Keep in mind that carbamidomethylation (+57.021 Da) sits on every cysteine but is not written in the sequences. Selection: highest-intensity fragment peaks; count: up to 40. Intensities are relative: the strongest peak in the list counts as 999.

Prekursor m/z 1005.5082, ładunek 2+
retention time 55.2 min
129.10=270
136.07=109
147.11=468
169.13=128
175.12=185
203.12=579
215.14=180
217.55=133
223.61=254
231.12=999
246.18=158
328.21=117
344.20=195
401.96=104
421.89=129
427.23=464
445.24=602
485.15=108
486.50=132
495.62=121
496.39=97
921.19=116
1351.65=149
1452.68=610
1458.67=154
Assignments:
ion	m/z
y1 +K	147.11
y2 +V	246.18
y11	1351.65
y12 +T	1452.68
b2 +MV	231.12
b3 +L	344.20
b4 +T	445.24
y1-H2O	129.10
b4-H2O	427.23
a2	203.12
int(LT)	215.14
What it could be:
#1 MVLTLTQQNDESKEFVK, 90%
Molecular formula: C87H144N22O30S; Theoretical neutral mass: 2009.0139 Da; Matched intensity: 71%; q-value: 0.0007; Protein's organism: Mus musculus; Observed mass: 2009.002 Da

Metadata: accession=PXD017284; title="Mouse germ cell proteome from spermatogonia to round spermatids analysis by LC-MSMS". organism=Mus musculus. Sample details: material: male germ cells; fraction: fraction 2. Peptides were generated by digestion with trypsin. Measured on Q Exactive HF (HCD).